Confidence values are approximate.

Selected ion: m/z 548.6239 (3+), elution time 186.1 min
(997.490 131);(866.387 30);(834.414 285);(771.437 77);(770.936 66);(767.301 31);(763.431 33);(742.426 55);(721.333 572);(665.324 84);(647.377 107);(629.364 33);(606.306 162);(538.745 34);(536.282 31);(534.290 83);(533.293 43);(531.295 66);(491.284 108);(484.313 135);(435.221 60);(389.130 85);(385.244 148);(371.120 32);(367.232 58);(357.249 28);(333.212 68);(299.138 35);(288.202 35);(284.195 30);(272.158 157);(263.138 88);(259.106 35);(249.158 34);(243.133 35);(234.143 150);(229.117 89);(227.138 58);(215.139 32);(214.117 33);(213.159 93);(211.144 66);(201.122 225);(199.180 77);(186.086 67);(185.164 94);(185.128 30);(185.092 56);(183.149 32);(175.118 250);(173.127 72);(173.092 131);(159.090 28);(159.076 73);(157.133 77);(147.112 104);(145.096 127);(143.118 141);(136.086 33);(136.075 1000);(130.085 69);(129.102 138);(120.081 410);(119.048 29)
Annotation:
y1	147.112
y2	234.143
y3	333.212
y5	491.284
y6	606.306
y7	721.333
y8	834.414
y9	997.490
b2	173.092
b3	272.158
b4	385.244
b5	484.313
b6	647.377
y1-H2O	129.102
y1-NH3	130.085
b4-H2O	367.232
b6-H2O	629.364
a2	145.096
a4	357.249
int SA	159.076
int VI-CO	185.164
int LD-CO	201.122
int VI	213.159
int LD	229.117
int VY	263.138
int AVI	284.195
int DDSA	389.130
imm. Y	136.075
Suggested sequence: TAVIVYYLDDSAVSK [99%]
Modified residues: none
Monoisotopic mass: 1642.8454 Da
Mass error: +2.7 ppm
Matched intensity: 65%
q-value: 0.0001
Precursor neutral mass: 1642.850 Da
Residues whose order the peaks leave open: T1-A2, S11-A12

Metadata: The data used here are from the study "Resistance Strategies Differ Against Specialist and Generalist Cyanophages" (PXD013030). Peptides were produced with trypsin as the protease. Spectra were recorded on Q Exactive using HCD fragmentation.